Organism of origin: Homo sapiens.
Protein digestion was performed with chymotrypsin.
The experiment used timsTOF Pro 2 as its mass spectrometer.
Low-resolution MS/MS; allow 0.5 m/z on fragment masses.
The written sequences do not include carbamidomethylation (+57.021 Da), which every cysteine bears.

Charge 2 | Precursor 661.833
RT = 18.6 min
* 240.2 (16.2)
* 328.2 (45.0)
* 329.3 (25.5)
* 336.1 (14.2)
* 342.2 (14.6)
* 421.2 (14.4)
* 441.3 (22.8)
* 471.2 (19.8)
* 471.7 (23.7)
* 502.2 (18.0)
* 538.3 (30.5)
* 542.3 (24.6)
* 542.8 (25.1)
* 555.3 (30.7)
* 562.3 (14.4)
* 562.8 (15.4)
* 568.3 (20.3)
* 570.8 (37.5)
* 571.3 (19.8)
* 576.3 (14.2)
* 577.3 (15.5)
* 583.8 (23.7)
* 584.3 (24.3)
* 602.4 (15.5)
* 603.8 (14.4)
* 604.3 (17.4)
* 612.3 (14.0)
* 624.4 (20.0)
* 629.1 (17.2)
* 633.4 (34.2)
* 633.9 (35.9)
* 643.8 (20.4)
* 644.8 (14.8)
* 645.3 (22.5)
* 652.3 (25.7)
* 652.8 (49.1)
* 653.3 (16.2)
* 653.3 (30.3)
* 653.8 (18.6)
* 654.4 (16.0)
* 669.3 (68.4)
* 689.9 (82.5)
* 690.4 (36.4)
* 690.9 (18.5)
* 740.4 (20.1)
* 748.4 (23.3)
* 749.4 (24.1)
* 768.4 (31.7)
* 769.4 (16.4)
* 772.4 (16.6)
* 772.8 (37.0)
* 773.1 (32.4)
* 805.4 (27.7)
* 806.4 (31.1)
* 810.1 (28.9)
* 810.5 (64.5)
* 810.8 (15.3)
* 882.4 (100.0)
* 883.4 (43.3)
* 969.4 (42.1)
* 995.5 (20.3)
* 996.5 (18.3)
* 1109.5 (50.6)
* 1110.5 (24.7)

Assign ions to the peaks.
568.3 (y4+), 669.3 (y5+ +T), 768.4 (y6+ +V), 882.4 (y7+ +N), 1109.5 (y9+ +NL), 612.3 (y10++ +N), 328.2 (b3+ +VNN), 441.3 (b4+ +L), 555.3 (b5+ +N), 421.2 (y3-H2O+), 652.3 (y5-NH3+), 538.3 (b5-NH3+), 995.5 (y8+ or b9-H2O+), 652.8 (precursor-H2O++), 769.4 (y6+ isotope), 883.4 (y7+ isotope), 1110.5 (y9+ isotope)

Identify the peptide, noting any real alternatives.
{"VNNLNVTEEKY": "99%"}

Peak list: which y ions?
y4, y5, y6, y7, y9 and y10.

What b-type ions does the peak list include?
b3, b4 and b5.